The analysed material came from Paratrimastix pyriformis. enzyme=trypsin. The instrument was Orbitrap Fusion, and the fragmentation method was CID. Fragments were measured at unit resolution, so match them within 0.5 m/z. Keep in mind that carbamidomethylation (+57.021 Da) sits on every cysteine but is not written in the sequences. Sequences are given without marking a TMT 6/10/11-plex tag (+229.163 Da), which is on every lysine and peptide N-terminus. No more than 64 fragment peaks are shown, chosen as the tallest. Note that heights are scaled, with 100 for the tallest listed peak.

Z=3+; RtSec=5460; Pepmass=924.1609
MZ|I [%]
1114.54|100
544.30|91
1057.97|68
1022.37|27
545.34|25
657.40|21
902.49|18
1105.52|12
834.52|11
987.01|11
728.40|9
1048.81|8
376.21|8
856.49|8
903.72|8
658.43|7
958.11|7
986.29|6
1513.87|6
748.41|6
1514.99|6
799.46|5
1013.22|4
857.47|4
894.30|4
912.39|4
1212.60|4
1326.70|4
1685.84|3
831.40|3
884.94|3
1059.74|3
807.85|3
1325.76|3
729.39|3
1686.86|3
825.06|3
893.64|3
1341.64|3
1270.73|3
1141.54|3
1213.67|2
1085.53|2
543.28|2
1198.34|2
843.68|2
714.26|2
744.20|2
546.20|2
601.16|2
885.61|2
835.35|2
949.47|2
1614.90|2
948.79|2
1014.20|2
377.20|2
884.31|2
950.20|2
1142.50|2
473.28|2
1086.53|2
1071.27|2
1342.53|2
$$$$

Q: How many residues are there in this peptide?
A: Residue count: 26.

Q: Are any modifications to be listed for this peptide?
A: The answer is no.

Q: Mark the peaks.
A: 376.21 = y1+ | 544.30 = y3+ | 657.40 = y4+ | 728.40 = y5+ | 799.46 = y6+ | 856.49 = y7+ | 1085.53 = y9+ | 543.28 = y9++ | 744.20 = b6+ | 831.40 = b7+ | 902.49 = b8+ | 1141.54 = b11+ | 1341.64 = b13+ | 807.85 = b16++ | 1685.84 = b17+ | 958.11 = b19++ | 1022.37 = b21++ | 1057.97 = b22++ | 1114.54 = b23++ | 748.41 = b15-H2O++ | 834.52 = b17-H2O++ | 884.94 = b18-H2O++ | 1105.52 = b23-H2O++ or b23-NH3++ | 377.20 = y1+ 13C | 545.34 = y3+ 13C | 658.43 = y4+ 13C | 729.39 = y5+ 13C | 857.47 = y7+ 13C | 1086.53 = y9+ 13C | 1142.50 = b11+ 13C | 1342.53 = b13+ 13C | 1686.86 = b17+ 13C

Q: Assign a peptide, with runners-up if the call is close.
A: EAGEGASAPAAEATATATQGAALPAK
Reliability: 0.99

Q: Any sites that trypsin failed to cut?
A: Missed sites: 0.

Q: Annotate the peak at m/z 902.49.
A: Peak m/z 902.49 -> b8+: the first 8 residues (EAGEGASA), charge 1+.